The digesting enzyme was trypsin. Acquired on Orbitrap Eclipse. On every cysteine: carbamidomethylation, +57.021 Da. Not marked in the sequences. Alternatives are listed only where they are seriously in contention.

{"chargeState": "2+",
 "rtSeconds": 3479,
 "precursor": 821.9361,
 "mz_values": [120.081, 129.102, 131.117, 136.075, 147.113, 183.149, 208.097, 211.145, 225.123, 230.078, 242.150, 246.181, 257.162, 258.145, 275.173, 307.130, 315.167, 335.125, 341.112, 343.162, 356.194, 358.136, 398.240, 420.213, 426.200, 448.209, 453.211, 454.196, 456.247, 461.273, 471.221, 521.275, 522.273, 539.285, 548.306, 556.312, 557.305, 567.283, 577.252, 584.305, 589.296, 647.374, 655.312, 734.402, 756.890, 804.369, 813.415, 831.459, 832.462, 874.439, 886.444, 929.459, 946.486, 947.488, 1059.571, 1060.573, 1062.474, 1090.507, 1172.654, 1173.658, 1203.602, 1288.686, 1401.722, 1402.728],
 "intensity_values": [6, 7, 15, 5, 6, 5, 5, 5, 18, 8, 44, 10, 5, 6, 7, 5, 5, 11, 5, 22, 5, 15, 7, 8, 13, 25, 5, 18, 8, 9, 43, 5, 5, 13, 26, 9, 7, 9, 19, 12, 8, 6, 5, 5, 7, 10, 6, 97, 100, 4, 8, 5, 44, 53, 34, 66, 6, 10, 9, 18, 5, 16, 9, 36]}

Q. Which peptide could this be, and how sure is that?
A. IQNDIIDPSVSSVQK
Est. probability: 99%

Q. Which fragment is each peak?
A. 129.10 is y1-H2O+, 147.11 is y1+, 225.12 is b2-NH3+, 230.08 is internal-ND, 242.15 is b2+, 257.16 is y2-H2O+, 258.15 is y2-NH3+, 275.17 is y2+, 315.17 is internal-SVQ, 343.16 is internal-NDI, 356.19 is b3+, 358.14 is internal-QND, 453.21 is b4-H2O+, 454.20 is b4-NH3+, 456.25 is internal-NDII, 461.27 is y4+, 471.22 is b4+, 548.31 is y5+, 556.31 is a5+, 567.28 is b5-NH3+, 584.31 is b5+, 647.37 is y6+, 734.40 is y7+, 756.89 is y14-NH3++, 831.46 is y8+, 832.46 is y8+ 13C, 929.46 is y9-NH3+, 946.49 is y9+, 947.49 is y9+ 13C, 1059.57 is y10+, 1172.65 is y11+, 1401.72 is y13+

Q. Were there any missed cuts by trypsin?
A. Zero missed sites.

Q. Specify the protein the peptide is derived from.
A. G domain-containing protein (KIW84_061688, A0A9D5A791, Pisum sativum), residues 718 to 732.